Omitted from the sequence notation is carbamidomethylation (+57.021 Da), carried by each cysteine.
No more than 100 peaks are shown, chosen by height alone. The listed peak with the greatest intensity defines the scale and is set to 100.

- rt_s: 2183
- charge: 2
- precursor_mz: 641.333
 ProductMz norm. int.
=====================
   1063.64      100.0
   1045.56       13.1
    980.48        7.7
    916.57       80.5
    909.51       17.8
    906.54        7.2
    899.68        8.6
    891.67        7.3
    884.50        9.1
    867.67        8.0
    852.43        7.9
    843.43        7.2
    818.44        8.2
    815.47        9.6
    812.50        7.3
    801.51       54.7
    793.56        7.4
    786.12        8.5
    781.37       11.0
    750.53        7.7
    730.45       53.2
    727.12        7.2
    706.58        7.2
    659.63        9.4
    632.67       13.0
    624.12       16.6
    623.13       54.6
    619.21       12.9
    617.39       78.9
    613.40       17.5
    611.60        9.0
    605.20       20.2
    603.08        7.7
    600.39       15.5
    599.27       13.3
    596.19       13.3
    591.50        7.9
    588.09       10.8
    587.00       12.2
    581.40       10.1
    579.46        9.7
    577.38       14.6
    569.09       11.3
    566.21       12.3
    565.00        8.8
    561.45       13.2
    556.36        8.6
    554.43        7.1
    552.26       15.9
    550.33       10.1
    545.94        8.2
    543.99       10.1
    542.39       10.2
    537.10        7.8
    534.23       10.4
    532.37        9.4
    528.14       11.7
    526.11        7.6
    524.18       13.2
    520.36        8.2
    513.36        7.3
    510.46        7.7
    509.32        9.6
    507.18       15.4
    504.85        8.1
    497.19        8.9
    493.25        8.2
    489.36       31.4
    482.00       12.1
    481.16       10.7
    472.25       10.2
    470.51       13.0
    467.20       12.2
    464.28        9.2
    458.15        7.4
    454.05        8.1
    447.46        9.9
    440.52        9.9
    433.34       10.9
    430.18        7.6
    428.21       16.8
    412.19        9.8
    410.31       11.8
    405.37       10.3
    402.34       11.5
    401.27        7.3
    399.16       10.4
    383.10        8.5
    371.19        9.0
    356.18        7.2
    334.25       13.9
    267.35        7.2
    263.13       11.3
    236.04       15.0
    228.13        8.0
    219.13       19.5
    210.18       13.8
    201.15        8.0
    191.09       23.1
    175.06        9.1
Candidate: AFFDAIQSLNR 0.99
Modified residues: none
Formula: C58H88N16O17
Calculated mass: 1280.6513 Da
Neutral mass: 1280.651 Da
Ions assigned: 1063.64 [y9], 916.57 [y8], 617.39 [y5], 801.51 [y7], 730.45 [y6], 489.36 [y4], 191.09 [a2], 219.13 [b2], 552.26 [b5], 600.39 [y5-NH3], 1045.56 [y9-H2O], 632.67 [prec-H2O 2+], 402.34 [y3], 481.16 [b4], 532.37 [y9 2+], 175.06 [y1], 201.15 [b2-H2O], 852.43 [a8], 793.56 [b7], 401.27 [y7 2+]

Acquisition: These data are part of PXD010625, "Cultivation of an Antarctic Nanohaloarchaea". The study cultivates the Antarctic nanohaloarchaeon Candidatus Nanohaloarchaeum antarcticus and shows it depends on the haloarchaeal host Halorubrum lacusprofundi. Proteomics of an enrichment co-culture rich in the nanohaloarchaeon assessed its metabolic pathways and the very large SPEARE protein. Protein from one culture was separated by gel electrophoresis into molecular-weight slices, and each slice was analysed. The sample: run type: fraction series; organism: Candidatus Nanohaloarchaeum antarcticus with Halorubrum lacusprofundi (enrichment co-culture); material: cells (whole cell protein extract); extract: SDS-PAGE gel slice, in-gel trypsin digest; fraction: gel slice 175-315 kDa. Protease: trypsin. Spectra from Orbitrap Fusion Lumos. Fragments were measured at unit resolution, so match them within 0.5 m/z.